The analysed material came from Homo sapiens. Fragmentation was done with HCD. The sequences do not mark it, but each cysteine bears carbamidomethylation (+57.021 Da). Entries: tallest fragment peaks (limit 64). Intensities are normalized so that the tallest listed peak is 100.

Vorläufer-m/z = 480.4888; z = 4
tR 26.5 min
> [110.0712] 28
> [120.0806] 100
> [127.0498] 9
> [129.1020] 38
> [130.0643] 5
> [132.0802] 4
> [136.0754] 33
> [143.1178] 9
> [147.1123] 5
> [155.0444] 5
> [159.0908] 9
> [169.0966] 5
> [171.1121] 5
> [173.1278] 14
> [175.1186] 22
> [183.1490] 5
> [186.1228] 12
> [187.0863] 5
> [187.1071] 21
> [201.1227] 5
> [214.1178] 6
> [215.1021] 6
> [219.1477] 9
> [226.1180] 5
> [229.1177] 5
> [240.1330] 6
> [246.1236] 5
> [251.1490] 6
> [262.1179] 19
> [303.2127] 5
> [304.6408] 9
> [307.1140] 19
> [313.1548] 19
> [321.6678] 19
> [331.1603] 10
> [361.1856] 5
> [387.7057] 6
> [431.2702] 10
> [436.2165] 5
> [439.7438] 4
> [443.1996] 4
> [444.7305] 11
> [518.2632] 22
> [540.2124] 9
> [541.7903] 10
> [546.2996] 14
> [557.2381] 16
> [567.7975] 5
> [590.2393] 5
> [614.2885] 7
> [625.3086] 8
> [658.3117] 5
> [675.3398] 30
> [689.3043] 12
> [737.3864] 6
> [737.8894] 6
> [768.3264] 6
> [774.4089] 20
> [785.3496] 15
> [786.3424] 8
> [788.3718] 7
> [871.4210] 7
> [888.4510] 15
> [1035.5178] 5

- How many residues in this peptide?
  The peptide has 16 residues.

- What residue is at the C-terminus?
  Arginine, R.

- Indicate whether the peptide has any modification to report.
  No modifications to list.

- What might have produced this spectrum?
  - GNDRNIDVFNVEDQKR, 0.99

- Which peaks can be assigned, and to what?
  F immonium	120.0806
b2-NH3	155.0444
y1	175.1186
internal-NV-CO	186.1228
internal-DV-CO	187.1071
internal-ID-CO	201.1227
internal-NV	214.1178
internal-DV	215.1021
internal-ID	229.1177
internal-FN	262.1179
y2	303.2127
internal-VFN	361.1856
y6++	387.7057
y3	431.2702
y7-NH3++	436.2165
b4	443.1996
y7++	444.7305
y8++	518.2632
b5-NH3	540.2124
y4	546.2996
b5	557.2381
y9++	567.7975
b11-NH3++	614.2885
y10++	625.3086
y5-NH3	658.3117
y5	675.3398
b7-NH3	768.3264
y6	774.4089
b7	785.3496
y7-NH3	871.4210
y7	888.4510
y8	1035.5178

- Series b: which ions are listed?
  b4, b5 and b7.

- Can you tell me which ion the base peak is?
  The ion observed at m/z 120.0806 is F immonium. It represents the immonium ion of phenylalanine.

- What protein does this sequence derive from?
  Golgi membrane protein 1 (GOLM1, Q8NBJ4), residues 370 to 385.

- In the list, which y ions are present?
  y1, y2, y3, y4, y5, y6, y7, y8, y9 and y10.